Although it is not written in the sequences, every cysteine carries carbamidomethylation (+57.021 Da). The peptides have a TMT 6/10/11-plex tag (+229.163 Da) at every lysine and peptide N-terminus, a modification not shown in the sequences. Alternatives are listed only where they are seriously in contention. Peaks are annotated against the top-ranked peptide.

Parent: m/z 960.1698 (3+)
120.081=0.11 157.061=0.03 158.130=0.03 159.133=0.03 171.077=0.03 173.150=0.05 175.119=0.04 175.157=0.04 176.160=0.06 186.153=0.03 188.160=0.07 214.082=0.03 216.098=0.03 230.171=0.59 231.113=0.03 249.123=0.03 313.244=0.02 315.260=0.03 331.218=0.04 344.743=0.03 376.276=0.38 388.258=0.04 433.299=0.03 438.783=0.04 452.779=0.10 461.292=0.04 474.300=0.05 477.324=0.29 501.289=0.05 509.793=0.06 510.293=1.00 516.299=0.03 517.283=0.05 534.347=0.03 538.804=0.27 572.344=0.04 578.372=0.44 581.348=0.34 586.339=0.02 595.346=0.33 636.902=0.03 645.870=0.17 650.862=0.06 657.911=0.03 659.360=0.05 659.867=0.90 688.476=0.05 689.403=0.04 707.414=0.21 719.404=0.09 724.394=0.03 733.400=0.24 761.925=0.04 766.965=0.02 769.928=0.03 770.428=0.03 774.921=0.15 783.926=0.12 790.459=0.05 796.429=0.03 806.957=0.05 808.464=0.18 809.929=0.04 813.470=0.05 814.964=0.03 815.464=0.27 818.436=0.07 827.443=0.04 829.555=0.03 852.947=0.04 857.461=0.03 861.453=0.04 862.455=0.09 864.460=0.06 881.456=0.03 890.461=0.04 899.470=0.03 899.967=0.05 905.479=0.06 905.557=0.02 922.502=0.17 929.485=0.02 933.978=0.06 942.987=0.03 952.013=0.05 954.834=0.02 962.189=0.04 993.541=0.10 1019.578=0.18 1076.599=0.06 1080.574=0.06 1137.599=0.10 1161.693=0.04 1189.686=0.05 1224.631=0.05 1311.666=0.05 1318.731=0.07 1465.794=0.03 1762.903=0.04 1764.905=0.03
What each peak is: 376.276 is y1 +K, 477.324 is y2 +T, 578.372 is y3 +T, 707.414 is y4 +E, 808.464 is y5 +T, 922.502 is y6 +N, 993.541 is y7 +A, 1080.574 is y8 +S, 1137.599 is y9 +G, 1224.631 is y10 +S, 1311.666 is y11 +S, 331.218 is b1 +T, 688.476 is b2 +K, 344.743 is b2++, 388.258 is b3++ +S, 452.779 is b4++ +E, 1019.578 is b5 +N(+0.98), 510.293 is b5++, 1076.599 is b6 +G, 538.804 is b6++, 1189.686 is b7 +L, 595.346 is b7++, 1318.731 is b8 +E, 659.867 is b8++, 1465.794 is b9 +F, 733.400 is b9++, 783.926 is b10++ +T, 827.443 is b11++ +S, 899.470 is b13++ +SG, 942.987 is b14++ +S, 689.403 is y4-H2O, 790.459 is y5-H2O, 905.479 is y6-NH3, 501.289 is b5-H2O++, 586.339 is b7-H2O++, 650.862 is b8-H2O++, 724.394 is b9-H2O++, 774.921 is b10-H2O++, 818.436 is b11-H2O++, 890.461 is b13-H2O++, 933.978 is b14-H2O++, 1161.693 is a7, 216.098 is internal NT, 231.113 is internal FT-H2O, 249.123 is internal FT, 120.081 is imm. F, 230.171 is whole tag, 899.967 is b13++ iso1
Match: TKSEN(+0.98)GLEFTSSGSANTETTK via the M+1 peak
Confidence: 0.90
Competing matches: none close
Modifications: deamidation on N5; Molecular formula: C113[13C]12H204N27[15N]3O46; Calculated monoisotopic mass: 2876.4860 Da; Backbone bonds with an ion: 20 of 20; Measured neutral mass: 2877.488 Da (M+1 peak); Order not fixed by the main ion series: none

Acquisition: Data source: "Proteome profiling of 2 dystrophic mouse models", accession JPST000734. Taxon: Mus musculus. The digestion used trypsin. The spectra come from Q Exactive, and fragmentation was by HCD.